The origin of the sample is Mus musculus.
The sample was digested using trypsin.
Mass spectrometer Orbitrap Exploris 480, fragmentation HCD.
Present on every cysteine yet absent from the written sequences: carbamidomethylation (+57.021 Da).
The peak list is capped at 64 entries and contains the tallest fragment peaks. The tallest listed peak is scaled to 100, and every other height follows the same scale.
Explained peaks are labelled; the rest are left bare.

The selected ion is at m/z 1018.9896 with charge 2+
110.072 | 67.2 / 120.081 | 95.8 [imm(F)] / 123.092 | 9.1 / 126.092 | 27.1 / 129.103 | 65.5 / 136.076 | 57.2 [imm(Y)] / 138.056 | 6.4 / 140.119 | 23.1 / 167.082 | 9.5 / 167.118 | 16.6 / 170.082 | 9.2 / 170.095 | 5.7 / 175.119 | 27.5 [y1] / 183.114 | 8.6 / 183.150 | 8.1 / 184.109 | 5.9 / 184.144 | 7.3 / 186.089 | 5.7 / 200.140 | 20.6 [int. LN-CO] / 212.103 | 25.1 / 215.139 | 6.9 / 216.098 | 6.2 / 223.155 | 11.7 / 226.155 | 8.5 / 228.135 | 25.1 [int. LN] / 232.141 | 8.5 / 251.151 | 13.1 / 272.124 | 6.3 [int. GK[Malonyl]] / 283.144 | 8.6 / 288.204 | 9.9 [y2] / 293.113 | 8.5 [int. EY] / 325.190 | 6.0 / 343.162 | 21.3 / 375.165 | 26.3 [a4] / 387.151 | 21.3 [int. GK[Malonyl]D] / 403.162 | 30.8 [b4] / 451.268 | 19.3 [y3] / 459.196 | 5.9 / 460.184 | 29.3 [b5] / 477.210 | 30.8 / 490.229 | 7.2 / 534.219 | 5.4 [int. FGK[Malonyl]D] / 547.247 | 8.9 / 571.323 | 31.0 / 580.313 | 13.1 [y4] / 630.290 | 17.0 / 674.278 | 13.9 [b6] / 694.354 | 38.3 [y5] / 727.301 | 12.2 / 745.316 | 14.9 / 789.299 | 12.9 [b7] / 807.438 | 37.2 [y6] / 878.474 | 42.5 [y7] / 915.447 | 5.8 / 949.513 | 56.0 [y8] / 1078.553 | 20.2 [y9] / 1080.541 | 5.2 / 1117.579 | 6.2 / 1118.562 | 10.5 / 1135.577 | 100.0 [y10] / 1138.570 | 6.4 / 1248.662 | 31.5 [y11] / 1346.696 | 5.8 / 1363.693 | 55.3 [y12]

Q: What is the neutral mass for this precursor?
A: Evaluating 2 × (m/z − 1.00728) gives 2035.965 Da.

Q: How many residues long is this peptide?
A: Number of residues: 18.

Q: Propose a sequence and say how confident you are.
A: [Gln->pyro-Glu]-QSGFGK[Malonyl]DLGEAALNEYLR [probable, 90%]

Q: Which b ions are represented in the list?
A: b4, b5, b6 and b7.